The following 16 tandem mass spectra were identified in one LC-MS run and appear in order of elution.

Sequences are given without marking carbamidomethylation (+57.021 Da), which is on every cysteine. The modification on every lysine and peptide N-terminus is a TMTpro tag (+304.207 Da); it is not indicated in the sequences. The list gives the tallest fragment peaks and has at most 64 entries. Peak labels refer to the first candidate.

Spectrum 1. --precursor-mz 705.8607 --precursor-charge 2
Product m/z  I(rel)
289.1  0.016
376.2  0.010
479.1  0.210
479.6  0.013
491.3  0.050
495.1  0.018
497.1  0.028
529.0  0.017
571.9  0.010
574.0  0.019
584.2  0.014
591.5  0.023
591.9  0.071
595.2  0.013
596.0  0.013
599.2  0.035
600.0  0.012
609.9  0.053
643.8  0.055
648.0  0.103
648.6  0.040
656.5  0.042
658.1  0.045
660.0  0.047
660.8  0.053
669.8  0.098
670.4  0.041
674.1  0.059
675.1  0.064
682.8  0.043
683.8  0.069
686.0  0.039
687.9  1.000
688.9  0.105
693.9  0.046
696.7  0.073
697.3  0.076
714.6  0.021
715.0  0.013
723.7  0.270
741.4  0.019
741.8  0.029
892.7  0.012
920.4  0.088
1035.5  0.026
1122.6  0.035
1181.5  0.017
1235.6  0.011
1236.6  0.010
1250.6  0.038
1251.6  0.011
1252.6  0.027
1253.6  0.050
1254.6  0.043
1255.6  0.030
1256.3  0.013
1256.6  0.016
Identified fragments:
- y8, 920.4
- y9 +D, 1035.5
- b2 +AD, 491.3
- b8, 1122.6
Best hit: ADTTAQTENR (good, 90%)
PTMs: only the fixed ones | Molecular formula: C50[13C]7H96N16[15N]2O23 | Share of listed intensity explained: 6% | Backbone bonds with an ion: 3 of 9 | Residues the ladder does not order: T3-E8, N9-R10

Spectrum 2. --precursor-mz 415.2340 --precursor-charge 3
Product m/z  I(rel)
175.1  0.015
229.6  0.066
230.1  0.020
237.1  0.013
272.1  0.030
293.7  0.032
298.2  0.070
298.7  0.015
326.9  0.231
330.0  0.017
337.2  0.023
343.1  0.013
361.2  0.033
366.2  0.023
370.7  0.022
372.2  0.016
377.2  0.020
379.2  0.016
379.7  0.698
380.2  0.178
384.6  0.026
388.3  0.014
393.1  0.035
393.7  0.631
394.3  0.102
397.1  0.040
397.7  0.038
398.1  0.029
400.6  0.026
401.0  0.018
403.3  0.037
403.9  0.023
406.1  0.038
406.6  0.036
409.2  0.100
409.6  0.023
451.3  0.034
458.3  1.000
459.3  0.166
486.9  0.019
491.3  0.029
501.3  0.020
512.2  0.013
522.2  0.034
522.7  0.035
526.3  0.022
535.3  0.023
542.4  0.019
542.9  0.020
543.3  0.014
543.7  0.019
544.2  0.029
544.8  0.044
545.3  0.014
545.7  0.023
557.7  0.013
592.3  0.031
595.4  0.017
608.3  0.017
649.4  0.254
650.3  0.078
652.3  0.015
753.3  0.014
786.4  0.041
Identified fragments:
- y3 +SVR, 361.2
- y4 +P, 458.3
- y4²⁺, 229.6
- y5²⁺ +H, 298.2
- y6²⁺ +G, 326.9
- b1 +W, 491.3
- b2 +T, 592.3
- b3 +G, 649.4
- b4 +H, 786.4
- b4²⁺, 393.7
- b7²⁺ +PSV, 535.3
- parent-H2O³⁺, 409.2
- y4+i, 459.3
- b3+i, 650.3
Best hit: WTGHPSVR (firm, 99%)
PTMs: only the fixed ones | Molecular formula: C50[13C]7H87N15[15N]2O14 | Share of listed intensity explained: 57% | Backbone bonds with an ion: 6 of 7 | Residues the ladder does not order: S6-V7

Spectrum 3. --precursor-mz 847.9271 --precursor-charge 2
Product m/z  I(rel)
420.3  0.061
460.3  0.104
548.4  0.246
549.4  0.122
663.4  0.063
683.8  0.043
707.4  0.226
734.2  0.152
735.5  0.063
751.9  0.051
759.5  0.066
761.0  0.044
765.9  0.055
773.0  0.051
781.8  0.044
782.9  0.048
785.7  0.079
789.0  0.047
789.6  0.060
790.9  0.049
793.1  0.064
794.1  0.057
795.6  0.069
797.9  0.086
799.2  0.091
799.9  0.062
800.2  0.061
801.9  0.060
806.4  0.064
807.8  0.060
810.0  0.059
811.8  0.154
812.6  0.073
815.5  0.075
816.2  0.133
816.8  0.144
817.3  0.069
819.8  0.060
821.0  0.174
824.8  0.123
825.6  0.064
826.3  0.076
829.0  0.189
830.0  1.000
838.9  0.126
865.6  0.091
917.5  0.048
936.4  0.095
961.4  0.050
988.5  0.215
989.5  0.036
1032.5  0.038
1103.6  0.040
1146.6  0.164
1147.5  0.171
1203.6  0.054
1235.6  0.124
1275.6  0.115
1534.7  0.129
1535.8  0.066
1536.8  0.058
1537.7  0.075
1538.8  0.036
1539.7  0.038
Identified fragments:
- y4, 460.3
- y7 +PSD, 759.5
- y9 +SA, 917.5
- y10 +A, 988.5
- y11 +D, 1103.6
- y13 +TA, 1275.6
- b1 +D, 420.3
- b4 +TAD, 707.4
- b6 +AS, 865.6
- b7 +A, 936.4
- b10 +PSD, 1235.6
- parent-H2O²⁺, 838.9
- y10+i, 989.5
Best hit: DTADASAPSDLTAR (firm, 99%)
PTMs: only the fixed ones | Molecular formula: C63[13C]7H116N18[15N]2O28 | Share of listed intensity explained: 21% | Backbone bonds with an ion: 7 of 13 | Residues the ladder does not order: T2-A3, P8-D10, L11-R14

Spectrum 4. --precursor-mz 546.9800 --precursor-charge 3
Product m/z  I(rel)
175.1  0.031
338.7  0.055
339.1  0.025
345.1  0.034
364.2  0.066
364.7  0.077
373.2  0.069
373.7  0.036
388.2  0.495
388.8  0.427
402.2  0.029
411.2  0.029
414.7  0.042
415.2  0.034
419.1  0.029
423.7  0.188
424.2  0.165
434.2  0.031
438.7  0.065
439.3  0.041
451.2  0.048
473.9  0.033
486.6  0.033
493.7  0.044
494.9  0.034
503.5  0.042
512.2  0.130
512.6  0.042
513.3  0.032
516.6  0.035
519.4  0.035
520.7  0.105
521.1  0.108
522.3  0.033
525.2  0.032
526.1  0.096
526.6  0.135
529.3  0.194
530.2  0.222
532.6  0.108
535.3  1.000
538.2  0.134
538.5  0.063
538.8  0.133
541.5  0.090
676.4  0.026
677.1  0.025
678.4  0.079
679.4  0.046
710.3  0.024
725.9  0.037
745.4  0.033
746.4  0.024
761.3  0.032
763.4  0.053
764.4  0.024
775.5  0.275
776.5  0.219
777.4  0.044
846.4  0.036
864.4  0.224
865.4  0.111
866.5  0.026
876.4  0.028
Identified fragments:
- y1 +R, 175.1
- y3 +HV, 411.2
- y6 +PGL, 678.4
- y7 +P, 775.5
- y7²⁺, 388.2
- y8 +T, 876.4
- y10²⁺ +TS, 532.6
- b4, 676.4
- b5 +S, 763.4
- b6 +T, 864.4
- b8²⁺ +PP, 530.2
- b6-H2O²⁺, 423.7
- b8-H2O²⁺, 520.7
- y6+i, 679.4
- b5+i, 764.4
- b6+i, 865.4
Best hit: VGNTSTPPGLHVR (firm, 99%)
PTMs: only the fixed ones | Molecular formula: C65[13C]7H120N20[15N]2O21 | Share of listed intensity explained: 32% | Backbone bonds with an ion: 8 of 12 | Residues the ladder does not order: V1-N3, G9-L10, H11-V12

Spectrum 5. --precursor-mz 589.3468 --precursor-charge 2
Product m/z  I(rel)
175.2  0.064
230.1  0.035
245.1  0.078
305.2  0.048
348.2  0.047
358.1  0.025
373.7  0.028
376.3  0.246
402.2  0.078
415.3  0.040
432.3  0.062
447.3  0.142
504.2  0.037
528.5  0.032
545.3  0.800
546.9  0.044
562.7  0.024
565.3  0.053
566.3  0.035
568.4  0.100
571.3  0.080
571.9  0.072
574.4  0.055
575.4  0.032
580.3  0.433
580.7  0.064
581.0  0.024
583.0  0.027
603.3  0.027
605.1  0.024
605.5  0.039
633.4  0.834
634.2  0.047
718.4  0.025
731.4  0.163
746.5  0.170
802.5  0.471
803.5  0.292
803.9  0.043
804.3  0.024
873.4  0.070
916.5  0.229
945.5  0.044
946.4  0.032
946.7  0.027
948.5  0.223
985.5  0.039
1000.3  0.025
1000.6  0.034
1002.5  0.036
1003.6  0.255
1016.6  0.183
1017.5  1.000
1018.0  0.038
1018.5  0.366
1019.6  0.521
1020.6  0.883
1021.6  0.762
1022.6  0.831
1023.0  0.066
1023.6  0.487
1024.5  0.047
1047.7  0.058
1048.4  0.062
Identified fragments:
- y1 +R, 175.2
- y4 +GLS, 432.3
- y5 +I, 545.3
- y7 +GE, 731.4
- y8 +A, 802.5
- b1 +A, 376.3
- b2 +A, 447.3
- b4 +GE, 633.4
- b5 +I, 746.5
- b7 +GL, 916.5
- b8 +S, 1003.6
- y2-NH3, 245.1
- y4-NH3, 415.3
- b8-H2O, 985.5
- a1, 348.2
- a5, 718.4
- parent-H2O²⁺, 580.3
Best hit: AAGEIGLSR (firm, 99%)
PTMs: only the fixed ones | Molecular formula: C44[13C]7H89N13[15N]2O16 | Share of listed intensity explained: 36% | Backbone bonds with an ion: 6 of 8 | Residues the ladder does not order: G3-E4, G6-L7

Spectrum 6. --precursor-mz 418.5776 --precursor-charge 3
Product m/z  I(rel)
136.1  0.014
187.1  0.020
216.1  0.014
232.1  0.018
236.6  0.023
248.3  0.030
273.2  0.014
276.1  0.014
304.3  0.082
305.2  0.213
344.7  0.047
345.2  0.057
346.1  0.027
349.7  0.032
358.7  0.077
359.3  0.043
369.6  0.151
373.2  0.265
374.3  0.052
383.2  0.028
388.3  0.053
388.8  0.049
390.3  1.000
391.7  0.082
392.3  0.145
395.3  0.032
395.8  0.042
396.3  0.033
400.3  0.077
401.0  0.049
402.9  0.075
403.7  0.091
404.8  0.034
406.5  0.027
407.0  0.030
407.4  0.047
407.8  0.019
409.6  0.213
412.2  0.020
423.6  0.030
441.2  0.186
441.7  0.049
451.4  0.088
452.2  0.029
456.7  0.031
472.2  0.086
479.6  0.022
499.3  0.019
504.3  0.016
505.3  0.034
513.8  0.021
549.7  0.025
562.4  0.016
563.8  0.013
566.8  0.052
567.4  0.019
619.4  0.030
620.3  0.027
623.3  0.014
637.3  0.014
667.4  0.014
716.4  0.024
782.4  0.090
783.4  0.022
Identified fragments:
- y3 +PTR, 373.2
- y4 +V, 472.2
- y4²⁺, 236.6
- b1 +S, 392.3
- b2 +L, 505.3
- b4 +GG, 619.4
- b5 +Y, 782.4
- b5²⁺, 391.7
- b6²⁺ +V, 441.2
- y3+i, 374.3
- b5+i, 783.4
Best hit: SLGGYVPTR (good, 90%)
PTMs: only the fixed ones | Molecular formula: C50[13C]7H93N13[15N]2O16 | Share of listed intensity explained: 24% | Backbone bonds with an ion: 5 of 8 | Residues the ladder does not order: P7-R9

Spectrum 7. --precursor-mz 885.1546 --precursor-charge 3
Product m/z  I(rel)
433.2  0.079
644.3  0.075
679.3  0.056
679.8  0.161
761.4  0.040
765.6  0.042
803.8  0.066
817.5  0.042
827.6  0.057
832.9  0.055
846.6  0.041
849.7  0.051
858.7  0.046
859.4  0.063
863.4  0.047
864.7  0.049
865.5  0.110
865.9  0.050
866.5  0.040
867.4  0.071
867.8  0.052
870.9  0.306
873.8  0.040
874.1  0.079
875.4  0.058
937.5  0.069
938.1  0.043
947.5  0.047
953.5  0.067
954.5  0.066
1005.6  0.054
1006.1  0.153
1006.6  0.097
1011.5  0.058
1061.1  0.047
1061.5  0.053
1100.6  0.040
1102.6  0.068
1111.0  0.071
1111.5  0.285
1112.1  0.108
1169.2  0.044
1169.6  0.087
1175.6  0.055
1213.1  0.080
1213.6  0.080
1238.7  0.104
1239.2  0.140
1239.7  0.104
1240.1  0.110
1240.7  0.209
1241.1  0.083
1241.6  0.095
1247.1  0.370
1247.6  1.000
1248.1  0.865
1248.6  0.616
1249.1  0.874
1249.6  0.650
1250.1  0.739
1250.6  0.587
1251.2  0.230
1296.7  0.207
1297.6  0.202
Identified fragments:
- y6, 644.3
- y9 +TAH, 953.5
- y10 +F, 1100.6
- y12 +PV, 1296.7
- y20²⁺, 1111.5
- b1 +Q, 433.2
- b4 +TVQ, 761.4
- b5 +N, 875.4
- b9²⁺, 679.8
- b15²⁺, 1006.1
- b18²⁺ +PTE, 1169.6
- b20²⁺ +AA, 1240.7
- y12+i, 1297.6
Best hit: QTVQNLNVRPVFTAHPTEAAR (good, 90%)
PTMs: only the fixed ones | Molecular formula: C110[13C]7H190N34[15N]2O34 | Share of listed intensity explained: 16% | Backbone bonds with an ion: 9 of 20 | Residues the ladder does not order: T2-Q4, L6-R9, P10-V11, T13-H15, P16-E18

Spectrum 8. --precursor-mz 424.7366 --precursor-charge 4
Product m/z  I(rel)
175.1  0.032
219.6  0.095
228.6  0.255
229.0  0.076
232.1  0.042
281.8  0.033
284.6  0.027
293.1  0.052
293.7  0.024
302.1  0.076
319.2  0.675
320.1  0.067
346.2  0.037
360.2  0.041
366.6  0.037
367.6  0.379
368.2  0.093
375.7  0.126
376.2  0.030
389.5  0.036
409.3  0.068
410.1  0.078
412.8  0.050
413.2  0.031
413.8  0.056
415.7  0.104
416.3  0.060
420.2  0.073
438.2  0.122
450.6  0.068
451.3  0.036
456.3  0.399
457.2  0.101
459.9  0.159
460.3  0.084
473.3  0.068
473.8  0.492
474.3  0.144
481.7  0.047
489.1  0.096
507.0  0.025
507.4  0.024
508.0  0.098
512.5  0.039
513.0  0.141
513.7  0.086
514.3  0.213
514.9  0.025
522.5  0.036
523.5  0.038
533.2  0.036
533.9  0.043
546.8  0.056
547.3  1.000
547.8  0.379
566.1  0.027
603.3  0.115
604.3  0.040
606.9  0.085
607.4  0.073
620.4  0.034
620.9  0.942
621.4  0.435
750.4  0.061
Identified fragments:
- y1 +R, 175.1
- y2 +G, 232.1
- y3 +S, 319.2
- y4 +H, 456.3
- y4²⁺, 228.6
- y5 +F, 603.3
- y6 +F, 750.4
- y6²⁺, 375.7
- b4²⁺, 367.6
- b6²⁺ +LV, 473.8
- b7²⁺ +F, 547.3
- b8²⁺ +F, 620.9
- b9³⁺ +H, 460.3
- b10³⁺ +S, 489.1
- b11³⁺ +G, 508.0
- y4-H2O, 438.2
- y4+i, 457.2
- y5+i, 604.3
Best hit: TRGDLVFFHSGR (firm, 99%)
PTMs: only the fixed ones | Molecular formula: C70[13C]7H119N21[15N]2O20 | Share of listed intensity explained: 59% | Backbone bonds with an ion: 7 of 11 | Residues the ladder does not order: T1-D4, L5-V6

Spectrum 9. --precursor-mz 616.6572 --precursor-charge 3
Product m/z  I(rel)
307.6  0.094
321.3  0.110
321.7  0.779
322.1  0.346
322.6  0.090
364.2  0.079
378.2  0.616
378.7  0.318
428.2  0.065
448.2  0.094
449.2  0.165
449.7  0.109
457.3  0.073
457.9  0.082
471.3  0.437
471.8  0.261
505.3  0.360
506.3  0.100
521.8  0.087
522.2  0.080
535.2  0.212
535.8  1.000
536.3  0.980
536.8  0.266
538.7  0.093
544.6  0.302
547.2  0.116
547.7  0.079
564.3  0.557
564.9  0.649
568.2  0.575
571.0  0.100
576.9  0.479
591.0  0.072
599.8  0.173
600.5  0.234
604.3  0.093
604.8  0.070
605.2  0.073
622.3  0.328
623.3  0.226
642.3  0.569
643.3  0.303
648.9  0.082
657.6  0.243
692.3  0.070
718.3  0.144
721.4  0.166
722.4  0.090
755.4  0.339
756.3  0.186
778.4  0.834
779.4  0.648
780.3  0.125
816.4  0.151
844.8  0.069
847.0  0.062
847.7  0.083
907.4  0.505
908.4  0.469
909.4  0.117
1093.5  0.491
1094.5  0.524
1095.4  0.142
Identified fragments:
- y4, 448.2
- y5 +S, 535.2
- y6 +S, 622.3
- y7 +V, 721.4
- y8 +G, 778.4
- y9 +E, 907.4
- y10 +W, 1093.5
- y10²⁺, 547.2
- b2 +AE, 505.3
- b3 +H, 642.3
- b3²⁺, 321.7
- b4 +I, 755.4
- b4²⁺, 378.2
- b5²⁺ +W, 471.3
- b6²⁺ +E, 535.8
- b7²⁺ +G, 564.3
- b9²⁺ +VS, 657.6
- b8-H2O²⁺, 604.8
- b2+i, 506.3
- b3+i, 643.3
- y7+i, 722.4
- b4+i, 756.3
Best hit: AEHIWEGVSSATTR (firm, 99%)
PTMs: only the fixed ones | Molecular formula: C74[13C]7H127N21[15N]2O26 | Share of listed intensity explained: 48% | Backbone bonds with an ion: 9 of 13 | Residues the ladder does not order: A1-E2, A11-R14

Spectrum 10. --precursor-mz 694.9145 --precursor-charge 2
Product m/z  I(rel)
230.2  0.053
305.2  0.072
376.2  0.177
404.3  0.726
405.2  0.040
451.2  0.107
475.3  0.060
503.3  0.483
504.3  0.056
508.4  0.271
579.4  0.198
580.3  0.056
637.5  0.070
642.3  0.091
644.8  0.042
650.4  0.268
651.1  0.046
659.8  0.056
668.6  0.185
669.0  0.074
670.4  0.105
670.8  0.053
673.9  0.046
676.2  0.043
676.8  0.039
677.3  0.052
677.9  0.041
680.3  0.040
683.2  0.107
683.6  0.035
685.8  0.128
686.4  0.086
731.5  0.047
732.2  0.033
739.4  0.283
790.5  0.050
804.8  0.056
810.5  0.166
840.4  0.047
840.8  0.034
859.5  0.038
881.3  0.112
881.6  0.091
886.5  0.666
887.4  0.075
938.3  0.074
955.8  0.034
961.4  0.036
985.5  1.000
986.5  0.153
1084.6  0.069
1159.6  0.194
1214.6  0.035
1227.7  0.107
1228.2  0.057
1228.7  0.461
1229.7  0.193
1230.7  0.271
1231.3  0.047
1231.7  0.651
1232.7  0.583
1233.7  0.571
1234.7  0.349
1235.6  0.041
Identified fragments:
- y1 +K, 451.2
- y2 +G, 508.4
- y3 +A, 579.4
- y4 +C, 739.4
- y5 +F, 886.5
- y6 +V, 985.5
- b1 +V, 404.3
- b2 +V, 503.3
- b3 +F, 650.4
- b4 +C, 810.5
- b5 +A, 881.6
- a1, 376.2
- a2, 475.3
- parent-H2O²⁺, 685.8
- b1+i, 405.2
- b2+i, 504.3
- y3+i, 580.3
- y5+i, 887.4
- y6+i, 986.5
Best hit: VVFCAGK (firm, 99%)
PTMs: only the fixed ones | Molecular formula: C51[13C]14H107N11[15N]4O15S | Share of listed intensity explained: 47% | Backbone bonds with an ion: 6 of 6 | Residues the ladder does not order: none

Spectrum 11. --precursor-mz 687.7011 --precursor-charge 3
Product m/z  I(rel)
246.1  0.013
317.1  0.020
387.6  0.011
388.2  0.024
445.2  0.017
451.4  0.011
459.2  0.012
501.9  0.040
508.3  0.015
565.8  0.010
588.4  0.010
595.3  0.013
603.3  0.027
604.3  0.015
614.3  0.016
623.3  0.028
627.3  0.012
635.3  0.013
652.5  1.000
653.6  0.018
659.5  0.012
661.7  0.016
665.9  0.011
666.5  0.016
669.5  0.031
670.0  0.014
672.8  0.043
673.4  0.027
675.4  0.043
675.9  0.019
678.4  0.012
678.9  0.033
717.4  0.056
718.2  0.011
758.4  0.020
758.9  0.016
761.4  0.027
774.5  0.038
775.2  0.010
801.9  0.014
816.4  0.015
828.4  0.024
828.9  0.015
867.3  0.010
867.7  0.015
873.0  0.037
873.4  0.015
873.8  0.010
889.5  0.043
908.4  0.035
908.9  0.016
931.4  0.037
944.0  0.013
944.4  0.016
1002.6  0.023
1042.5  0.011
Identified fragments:
- y4, 388.2
- y7 +GSA, 603.3
- y8 +N, 717.4
- y10 +DV, 931.4
- b4, 675.4
- b5 +V, 774.5
- b6 +D, 889.5
- b7 +L, 1002.6
- b9²⁺ +QD, 623.3
- b10²⁺ +V, 672.8
- b12²⁺ +NG, 758.4
- b15²⁺ +SAA, 873.0
- b16²⁺ +A, 908.4
- b14-H2O²⁺, 828.4
- y8+i, 718.2
Best hit: ALDAVDLQDVNGSAAAAR (good, 90%)
PTMs: only the fixed ones | Molecular formula: C80[13C]7H146N24[15N]2O31 | Share of listed intensity explained: 23% | Backbone bonds with an ion: 12 of 17 | Residues the ladder does not order: A1-A4, S13-A14, A17-R18

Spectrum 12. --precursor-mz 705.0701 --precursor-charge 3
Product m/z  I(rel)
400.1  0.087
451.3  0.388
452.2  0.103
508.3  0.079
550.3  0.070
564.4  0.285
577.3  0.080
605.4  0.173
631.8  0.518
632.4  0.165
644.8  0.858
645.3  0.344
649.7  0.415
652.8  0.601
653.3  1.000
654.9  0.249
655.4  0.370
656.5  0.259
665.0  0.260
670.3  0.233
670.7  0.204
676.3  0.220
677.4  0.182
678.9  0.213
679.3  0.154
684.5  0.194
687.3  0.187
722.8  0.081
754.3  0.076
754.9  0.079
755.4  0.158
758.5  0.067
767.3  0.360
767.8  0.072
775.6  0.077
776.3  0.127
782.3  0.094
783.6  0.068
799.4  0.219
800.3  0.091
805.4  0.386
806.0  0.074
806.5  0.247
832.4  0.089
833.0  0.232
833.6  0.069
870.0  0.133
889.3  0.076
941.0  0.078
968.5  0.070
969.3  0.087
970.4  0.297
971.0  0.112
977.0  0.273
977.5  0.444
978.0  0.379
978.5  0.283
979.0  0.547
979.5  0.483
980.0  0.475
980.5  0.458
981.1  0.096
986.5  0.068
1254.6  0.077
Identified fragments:
- y6, 799.4
- y9²⁺ +LSV, 550.3
- y11²⁺ +PI, 654.9
- b4, 577.3
- b5 +V, 676.3
- b6 +E, 805.4
- b8²⁺ +PI, 508.3
- b16²⁺, 970.4
- y8-NH3, 968.5
- y6+i, 800.3
Best hit: ASGGVEPILSVPEELRR (good, 90%)
PTMs: only the fixed ones | Molecular formula: C86[13C]7H158N24[15N]2O29 | Share of listed intensity explained: 12% | Backbone bonds with an ion: 6 of 16 | Residues the ladder does not order: A1-G4, P7-I8, L9-V11, P12-R16

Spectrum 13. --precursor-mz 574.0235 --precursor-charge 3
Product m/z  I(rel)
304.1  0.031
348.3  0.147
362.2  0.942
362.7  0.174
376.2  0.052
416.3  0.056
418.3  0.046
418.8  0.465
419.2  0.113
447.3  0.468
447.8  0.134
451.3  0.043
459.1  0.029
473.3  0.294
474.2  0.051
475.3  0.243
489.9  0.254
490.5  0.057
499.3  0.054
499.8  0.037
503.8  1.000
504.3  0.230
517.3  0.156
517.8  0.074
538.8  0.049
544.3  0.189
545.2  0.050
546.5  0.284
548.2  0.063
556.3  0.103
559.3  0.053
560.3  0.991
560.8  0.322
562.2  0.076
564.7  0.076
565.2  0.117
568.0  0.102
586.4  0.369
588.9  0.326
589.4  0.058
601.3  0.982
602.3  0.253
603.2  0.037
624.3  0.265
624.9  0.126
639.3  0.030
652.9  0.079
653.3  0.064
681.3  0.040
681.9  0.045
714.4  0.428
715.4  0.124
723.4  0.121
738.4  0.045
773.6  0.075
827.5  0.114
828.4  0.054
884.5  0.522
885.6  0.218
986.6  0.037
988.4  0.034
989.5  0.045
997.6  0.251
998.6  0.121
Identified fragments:
- y4, 416.3
- y6 +AG, 544.3
- y7 +G, 601.3
- y8 +L, 714.4
- y9 +L, 827.5
- y10 +G, 884.5
- y11 +I, 997.6
- y11²⁺, 499.3
- b1 +A, 376.2
- b3 +PL, 586.4
- b4 +H, 723.4
- b4²⁺, 362.2
- b5²⁺ +I, 418.8
- b6²⁺ +G, 447.3
- b7²⁺ +L, 503.8
- b8²⁺ +L, 560.3
- b9²⁺ +G, 588.9
- b11²⁺ +AG, 652.9
- b12²⁺ +G, 681.3
- b14²⁺ +IA, 773.6
- a1, 348.3
- y5 or b2, 473.3
- y13²⁺ or b10²⁺, 624.3
- y6+i, 545.2
- y7+i, 602.3
- y8+i, 715.4
- y9+i, 828.4
- y10+i, 885.6
- y11+i, 998.6
Best hit: APLHIGLLGAGGIAR (firm, 99%)
PTMs: only the fixed ones | Molecular formula: C72[13C]7H135N21[15N]2O19 | Share of listed intensity explained: 72% | Backbone bonds with an ion: 11 of 14 | Residues the ladder does not order: P2-L3, A10-G11, I13-A14

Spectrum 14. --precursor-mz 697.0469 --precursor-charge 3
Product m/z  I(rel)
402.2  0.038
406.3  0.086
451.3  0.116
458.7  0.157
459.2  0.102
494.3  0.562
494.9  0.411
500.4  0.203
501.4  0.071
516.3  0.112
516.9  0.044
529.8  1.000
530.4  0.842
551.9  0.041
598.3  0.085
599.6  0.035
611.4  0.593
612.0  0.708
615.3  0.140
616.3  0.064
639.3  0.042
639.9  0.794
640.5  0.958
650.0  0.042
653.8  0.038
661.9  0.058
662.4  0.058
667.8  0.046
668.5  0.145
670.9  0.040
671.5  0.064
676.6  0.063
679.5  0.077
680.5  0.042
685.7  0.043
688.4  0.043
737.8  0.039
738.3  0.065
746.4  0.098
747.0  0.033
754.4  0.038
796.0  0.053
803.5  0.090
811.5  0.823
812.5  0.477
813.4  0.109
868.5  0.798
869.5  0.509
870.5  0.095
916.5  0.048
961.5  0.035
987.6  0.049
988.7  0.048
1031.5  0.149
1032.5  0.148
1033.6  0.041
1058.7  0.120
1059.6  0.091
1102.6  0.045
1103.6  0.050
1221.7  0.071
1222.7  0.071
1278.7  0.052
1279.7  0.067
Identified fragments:
- y4, 500.4
- y5 +D, 615.3
- y7 +PV, 811.5
- y7²⁺, 406.3
- y8 +G, 868.5
- y9 +Y, 1031.5
- y9²⁺, 516.3
- y10 +A, 1102.6
- y10²⁺, 551.9
- b5, 803.5
- b6 +L, 916.5
- b7 +A, 987.6
- b7²⁺, 494.3
- b8 +A, 1058.7
- b8²⁺, 529.8
- b9 +Y, 1221.7
- b9²⁺, 611.4
- b10 +G, 1278.7
- b10²⁺, 639.9
- y5-NH3, 598.3
- b4-NH3, 671.5
- b11-H2O²⁺, 679.5
- y4+i, 501.4
- y5+i, 616.3
- y7+i, 812.5
- y8+i, 869.5
- b8+i, 1059.6
Best hit: QLAADLAAYGPVDPVER (firm, 99%)
PTMs: only the fixed ones | Molecular formula: C87[13C]7H150N22[15N]2O29 | Share of listed intensity explained: 59% | Backbone bonds with an ion: 8 of 16 | Residues the ladder does not order: Q1-D5, P11-V12, P14-R17

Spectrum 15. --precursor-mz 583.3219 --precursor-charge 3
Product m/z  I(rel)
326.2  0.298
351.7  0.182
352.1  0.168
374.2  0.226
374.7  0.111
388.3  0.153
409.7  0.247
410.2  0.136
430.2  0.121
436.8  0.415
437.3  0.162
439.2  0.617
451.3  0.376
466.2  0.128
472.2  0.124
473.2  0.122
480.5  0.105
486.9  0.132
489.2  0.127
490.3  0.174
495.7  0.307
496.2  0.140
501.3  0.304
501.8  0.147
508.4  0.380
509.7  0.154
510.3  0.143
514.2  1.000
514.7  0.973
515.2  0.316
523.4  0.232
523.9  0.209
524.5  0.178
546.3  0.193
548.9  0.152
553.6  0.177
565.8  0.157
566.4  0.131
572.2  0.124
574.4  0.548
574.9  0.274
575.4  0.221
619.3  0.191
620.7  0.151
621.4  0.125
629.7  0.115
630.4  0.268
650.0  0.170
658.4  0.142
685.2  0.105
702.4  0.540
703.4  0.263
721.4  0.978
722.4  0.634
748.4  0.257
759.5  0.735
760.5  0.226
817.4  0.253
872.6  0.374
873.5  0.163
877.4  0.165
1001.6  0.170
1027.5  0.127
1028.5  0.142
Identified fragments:
- y6, 702.4
- y6²⁺, 351.7
- y7 +D, 817.4
- y9 +PL, 1027.5
- y9²⁺, 514.2
- b3 +VAV, 574.4
- b4 +F, 721.4
- b7²⁺ +PLD, 523.9
- b8²⁺ +P, 572.2
- y6+i, 703.4
Best hit: VAVFPLDPSVDER (good, 90%)
PTMs: only the fixed ones | Molecular formula: C73[13C]7H127N17[15N]2O24 | Share of listed intensity explained: 25% | Backbone bonds with an ion: 5 of 12 | Residues the ladder does not order: V1-V3, P5-L6, S9-R13

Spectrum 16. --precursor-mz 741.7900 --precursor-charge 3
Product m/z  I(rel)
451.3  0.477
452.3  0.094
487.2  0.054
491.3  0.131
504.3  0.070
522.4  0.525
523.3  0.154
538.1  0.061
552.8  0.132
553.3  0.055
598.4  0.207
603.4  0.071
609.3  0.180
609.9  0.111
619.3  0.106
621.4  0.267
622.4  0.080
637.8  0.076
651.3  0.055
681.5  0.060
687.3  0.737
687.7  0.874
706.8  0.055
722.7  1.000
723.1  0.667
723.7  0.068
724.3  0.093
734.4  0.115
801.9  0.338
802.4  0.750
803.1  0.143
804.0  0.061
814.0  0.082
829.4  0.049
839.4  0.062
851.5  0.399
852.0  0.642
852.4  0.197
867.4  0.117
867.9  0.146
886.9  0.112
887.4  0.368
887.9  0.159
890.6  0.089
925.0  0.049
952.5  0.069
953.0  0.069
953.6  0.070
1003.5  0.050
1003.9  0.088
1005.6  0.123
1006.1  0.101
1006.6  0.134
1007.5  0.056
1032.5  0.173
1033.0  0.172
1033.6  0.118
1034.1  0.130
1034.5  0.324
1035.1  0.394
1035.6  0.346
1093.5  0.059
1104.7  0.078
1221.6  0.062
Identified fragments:
- y1 +K, 451.3
- y2 +A, 522.4
- y3 +V, 621.4
- y4 +L, 734.4
- y7 +GSQ, 1006.6
- b9, 1104.7
- b9²⁺, 552.8
- b10²⁺ +I, 609.3
- b11²⁺ +G, 637.8
- b12²⁺ +S, 681.5
- b14²⁺ +QL, 802.4
- b15²⁺ +V, 852.0
- b16²⁺ +A, 887.4
- y3-H2O, 603.4
- y1+i, 452.3
- y2+i, 523.3
- y3+i, 622.4
- y7+i, 1007.5
Best hit: TTVIGGTGLIGSQLVAK (good, 90%)
PTMs: only the fixed ones | Molecular formula: C87[13C]14H177N21[15N]4O29 | Share of listed intensity explained: 33% | Backbone bonds with an ion: 8 of 16 | Residues the ladder does not order: T1-L9

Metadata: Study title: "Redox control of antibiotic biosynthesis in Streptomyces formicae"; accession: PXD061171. Sample source (organism): Streptomyces formicae. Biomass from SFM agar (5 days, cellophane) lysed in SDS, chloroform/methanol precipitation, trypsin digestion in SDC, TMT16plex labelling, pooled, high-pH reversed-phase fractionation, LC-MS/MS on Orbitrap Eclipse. The sample: material: whole-cell biomass; medium: SFM agar; time: 5 days growth. Digest: trypsin. Data were collected with CID fragmentation on Orbitrap Eclipse. Fragment m/z values are accurate only to about 0.5.